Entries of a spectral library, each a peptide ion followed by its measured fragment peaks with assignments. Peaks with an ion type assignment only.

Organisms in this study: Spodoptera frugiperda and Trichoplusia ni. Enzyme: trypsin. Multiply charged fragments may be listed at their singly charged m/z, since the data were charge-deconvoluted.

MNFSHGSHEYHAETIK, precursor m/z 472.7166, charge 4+
120.081/20 (imm. F)
129.103/25 (y1-H2O)
130.087/28 (y1-NH3)
147.113/38 (y1)
225.099/13 (int. SH)
229.065/9 (b2-NH3)
246.091/15 (b2)
260.197/10 (y2)
361.245/15 (y3)
411.163/8 (int. GSHE)
490.289/12 (y4)
561.326/40 (y5)
698.385/47 (y6)
861.452/51 (y7)
972.481/7 (y8-H2O)
990.490/23 (y8)
1127.551/14 (y9)
1214.587/13 (y10)
1271.604/73 (y11)
1408.664/100 (y12)
1477.680/19 (y13-H2O)
1495.695/96 (y13)
1642.765/61 (y14)
1739.782/40 (y15-NH3)
1756.807/52 (y15)
Confidence in the match: 99%

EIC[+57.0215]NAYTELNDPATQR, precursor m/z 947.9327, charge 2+
133.043/10 (imm. C(cam))
175.118/3 (y1)
215.140/6 (a2)
275.081/16 (int. C[+57.0215]N)
346.120/13 (int. C[+57.0215]NA)
385.154/6 (b3-H2O)
570.236/15 (b5-H2O)
572.316/100 (y5)
588.246/10 (b5)
687.340/5 (y6)
801.384/14 (y7)
914.472/13 (y8)
1043.506/15 (y9)
1144.564/36 (y10)
1307.632/50 (y11)
1378.656/13 (y12)
1492.698/4 (y13)
Confidence in the match: 99%

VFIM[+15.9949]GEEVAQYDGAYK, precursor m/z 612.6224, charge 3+
120.081/16 (imm. F)
129.102/25 (y1-H2O)
130.085/7 (y1-NH3)
136.076/48 (imm. Y)
147.113/35 (y1)
200.103/10 (int. AQ)
247.143/7 (b2)
292.164/10 (y2-H2O)
310.176/58 (y2)
334.107/6 (int. M[+15.9949]GE)
360.223/6 (b3)
413.691/8 (y7-H2O 2+)
414.185/6 (y7-NH3 2+)
438.234/30 (y4)
463.151/8 (int. M[+15.9949]GEE)
507.267/11 (b4)
553.260/37 (y5)
693.328/7 (b6)
716.325/100 (y6)
758.370/8 (b7-CH4SO)
822.372/73 (b7)
826.375/8 (y7-H2O)
827.353/68 (y7-NH3)
844.381/40 (y7)
915.423/44 (y8)
921.452/9 (b8)
Confidence in the match: 99%

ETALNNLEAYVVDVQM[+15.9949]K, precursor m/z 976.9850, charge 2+
129.102/6 (y1-H2O)
213.087/38 (b2-H2O)
228.134/33 (int. LN)
229.093/18 (int. NN)
230.150/7 (y2-CH4SO)
231.098/7 (b2)
276.138/7 (y2-H2O)
284.124/64 (b3-H2O)
294.149/23 (y2)
302.134/51 (b3)
342.179/25 (int. LNN)
343.164/16 (int. DVQ)
358.210/16 (y3-CH4SO)
397.207/9 (b4-H2O)
404.195/28 (y3-H2O)
405.182/28 (y3-NH3)
422.208/24 (y3)
428.213/7 (int. NLEA)
457.278/25 (y4-CH4SO)
477.237/16 (int. LEAY)
512.232/6 (b5-NH3)
521.276/42 (y4)
572.306/41 (y5-CH4SO)
625.294/21 (b6-H2O)
626.285/26 (b6-NH3)
636.303/82 (y5)
671.372/38 (y6-CH4SO)
735.374/56 (y6)
738.379/21 (b7-H2O)
739.365/9 (b7-NH3)
756.388/17 (b7)
770.444/22 (y7-CH4SO)
834.440/39 (y7)
933.503/42 (y8-CH4SO)
997.501/59 (y8)
1004.540/65 (y9-CH4SO)
1068.536/84 (y9)
1133.582/43 (y10-CH4SO)
1197.589/100 (y10)
1246.665/26 (y11-CH4SO)
1310.665/24 (y11)
1424.718/7 (y12)
1538.772/7 (y13)
Confidence in the match: 99%